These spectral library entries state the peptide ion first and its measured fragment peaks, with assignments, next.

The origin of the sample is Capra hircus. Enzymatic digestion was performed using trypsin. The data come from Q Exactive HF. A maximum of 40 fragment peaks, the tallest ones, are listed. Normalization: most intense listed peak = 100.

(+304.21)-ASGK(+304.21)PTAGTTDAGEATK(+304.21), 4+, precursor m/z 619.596
mass:102.055 intensity:38 annotation:imm. E
mass:139.086 intensity:11
mass:141.092 intensity:13
mass:145.098 intensity:14
mass:147.110 intensity:23
mass:149.117 intensity:14
mass:159.077 intensity:16 annotation:GT internal
mass:181.097 intensity:9
mass:187.071 intensity:25 annotation:DA internal
mass:201.183 intensity:27
mass:203.184 intensity:37
mass:205.191 intensity:21
mass:219.193 intensity:26
mass:221.194 intensity:32
mass:223.201 intensity:19
mass:258.109 intensity:8
mass:276.684 intensity:13 annotation:y2^2
mass:305.208 intensity:20 annotation:intact tag
mass:376.246 intensity:23 annotation:b1
mass:451.314 intensity:54 annotation:y1
mass:462.801 intensity:11
mass:476.300 intensity:14
mass:476.801 intensity:100 annotation:b4^2
mass:537.324 intensity:9
mass:552.362 intensity:53 annotation:y2
mass:566.843 intensity:10 annotation:b6-H2O^2
mass:567.360 intensity:11
mass:575.851 intensity:22 annotation:b6^2
mass:597.369 intensity:12
mass:605.384 intensity:12 annotation:y3-H2O
mass:611.371 intensity:23 annotation:b7^2
mass:623.400 intensity:28 annotation:y3
mass:639.880 intensity:22 annotation:b8^2
mass:648.394 intensity:17
mass:681.401 intensity:10 annotation:b9-H2O^2
mass:690.401 intensity:10 annotation:b9^2
mass:798.441 intensity:49 annotation:b11^2
mass:862.477 intensity:16 annotation:b13^2
mass:917.538 intensity:9
mass:1291.687 intensity:10
How sure: high, 99%

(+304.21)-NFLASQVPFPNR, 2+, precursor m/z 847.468
mass:145.101 intensity:10
mass:147.109 intensity:14
mass:175.119 intensity:33 annotation:y1
mass:201.182 intensity:24
mass:203.183 intensity:19
mass:212.103 intensity:16 annotation:PN internal
mass:219.193 intensity:10
mass:229.130 intensity:11
mass:272.135 intensity:14 annotation:y2-NH3
mass:326.182 intensity:14
mass:352.162 intensity:12
mass:369.188 intensity:74 annotation:y3-NH3
mass:386.214 intensity:30 annotation:y3
mass:391.257 intensity:10 annotation:a1
mass:419.252 intensity:77 annotation:b1
mass:516.255 intensity:9 annotation:y4-NH3
mass:538.325 intensity:34 annotation:a2
mass:566.320 intensity:40 annotation:b2
mass:613.308 intensity:28 annotation:y5-NH3
mass:630.336 intensity:65 annotation:y5
mass:651.410 intensity:10 annotation:a3
mass:679.404 intensity:27 annotation:b3
mass:729.406 intensity:16 annotation:y6
mass:750.442 intensity:18 annotation:b4
mass:837.472 intensity:9 annotation:b5
mass:857.460 intensity:9 annotation:y7
mass:944.495 intensity:28 annotation:y8
mass:947.522 intensity:10 annotation:b6-H2O
mass:965.532 intensity:20 annotation:b6
mass:1015.531 intensity:46 annotation:y9
mass:1064.600 intensity:12 annotation:b7
mass:1128.615 intensity:32 annotation:y10
mass:1138.599 intensity:10
mass:1275.685 intensity:35 annotation:y11
mass:1285.668 intensity:11
mass:1372.700 intensity:15
mass:1389.727 intensity:100
mass:1390.710 intensity:14
mass:1547.819 intensity:14
mass:1551.824 intensity:16
How sure: high, 99%